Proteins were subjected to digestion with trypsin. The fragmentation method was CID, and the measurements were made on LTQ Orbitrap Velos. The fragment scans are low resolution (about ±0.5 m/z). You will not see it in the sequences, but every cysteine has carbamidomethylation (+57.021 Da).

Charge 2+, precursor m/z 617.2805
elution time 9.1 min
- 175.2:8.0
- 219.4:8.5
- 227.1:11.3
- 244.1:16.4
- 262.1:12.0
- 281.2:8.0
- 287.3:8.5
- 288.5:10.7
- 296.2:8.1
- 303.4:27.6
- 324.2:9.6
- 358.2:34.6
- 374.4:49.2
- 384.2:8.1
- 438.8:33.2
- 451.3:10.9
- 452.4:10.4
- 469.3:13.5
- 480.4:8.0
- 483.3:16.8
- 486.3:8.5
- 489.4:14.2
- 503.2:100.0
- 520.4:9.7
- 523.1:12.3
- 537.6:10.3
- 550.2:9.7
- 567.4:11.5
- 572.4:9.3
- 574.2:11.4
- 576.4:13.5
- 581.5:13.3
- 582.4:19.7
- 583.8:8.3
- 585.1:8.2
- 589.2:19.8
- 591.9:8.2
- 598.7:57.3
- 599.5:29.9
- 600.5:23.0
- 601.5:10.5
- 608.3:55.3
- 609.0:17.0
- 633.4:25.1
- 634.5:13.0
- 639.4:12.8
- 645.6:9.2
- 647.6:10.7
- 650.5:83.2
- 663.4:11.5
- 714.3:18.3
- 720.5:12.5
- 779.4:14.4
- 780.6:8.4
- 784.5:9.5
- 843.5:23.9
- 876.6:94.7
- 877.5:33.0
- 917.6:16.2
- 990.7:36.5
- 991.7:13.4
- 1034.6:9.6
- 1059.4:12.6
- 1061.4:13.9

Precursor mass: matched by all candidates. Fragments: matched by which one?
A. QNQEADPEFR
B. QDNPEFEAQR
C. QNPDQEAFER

B fits best.

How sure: 0.99
Fragment assignments: y1 at 175.2, y2 at 303.4, y3 at 374.4, y4 at 503.2, y5 at 650.5, y6 at 779.4, y7 at 876.6, y7++ at 438.8, y8 at 990.7, b2 at 244.1, b3 at 358.2, b9 at 1059.4, y4-NH3 at 486.3, y5-NH3 at 633.4, b2-NH3 at 227.1, b5-NH3 at 567.4, b7-NH3 at 843.5, p-H2O++ at 608.3, y5-NH3 iso1 at 634.5, y6 iso1 at 780.6, y7 iso1 at 877.5, y8 iso1 at 991.7